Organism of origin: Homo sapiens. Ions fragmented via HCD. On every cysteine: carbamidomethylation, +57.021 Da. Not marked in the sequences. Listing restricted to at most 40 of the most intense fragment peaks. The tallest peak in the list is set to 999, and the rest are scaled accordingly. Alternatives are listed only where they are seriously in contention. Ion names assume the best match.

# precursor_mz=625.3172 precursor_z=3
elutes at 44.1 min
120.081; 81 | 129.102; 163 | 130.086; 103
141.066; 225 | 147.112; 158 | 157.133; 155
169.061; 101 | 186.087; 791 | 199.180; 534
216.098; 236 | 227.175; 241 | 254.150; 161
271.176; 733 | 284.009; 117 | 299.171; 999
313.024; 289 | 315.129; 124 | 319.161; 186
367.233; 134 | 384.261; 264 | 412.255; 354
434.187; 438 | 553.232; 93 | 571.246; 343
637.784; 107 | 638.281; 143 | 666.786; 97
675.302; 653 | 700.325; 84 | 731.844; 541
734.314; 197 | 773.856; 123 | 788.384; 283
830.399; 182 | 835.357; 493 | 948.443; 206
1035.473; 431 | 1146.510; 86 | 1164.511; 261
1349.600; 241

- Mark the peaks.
  - y1+ +K, 147.112
- y3+ +GD, 319.161
- y4+ +N(deam), 434.187
- y5+ +H, 571.246
- y6+ +Y, 734.314
- y7+ +T, 835.357
- y8+ +I, 948.443
- y9+ +S, 1035.473
- y10+ +E, 1164.511
- y12+ +GQ, 1349.600
- y12++, 675.302
- y13++ +I, 731.844
- y14++ +I, 788.384
- b3+ +GGA, 186.087
- b4+ +I, 299.171
- b5+ +I, 412.255
- y1-H2O+, 129.102
- y1-NH3+, 130.086
- y5-H2O+, 553.232
- y10-H2O+, 1146.510
- y11-H2O++, 637.784
- y11-NH3++, 638.281
- y12-NH3++, 666.786
- a4+, 271.176
- a5+, 384.261
- int II-CO, 199.180
- int II, 227.175
- int GQE, 315.129

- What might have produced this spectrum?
  GGAIIIGQESITYHN(deam)GDK (confidence 0.99)

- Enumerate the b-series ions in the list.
  b3, b4 and b5.

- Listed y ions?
  y1, y3, y4, y5, y6, y7, y8, y9, y10, y12, y13 and y14.

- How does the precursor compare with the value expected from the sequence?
  The computed m/z is 625.3145; the error is therefore +4.3 ppm.

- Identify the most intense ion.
  It is b4+ at m/z 299.171: the first 4 residues (GGAI), charge 1+.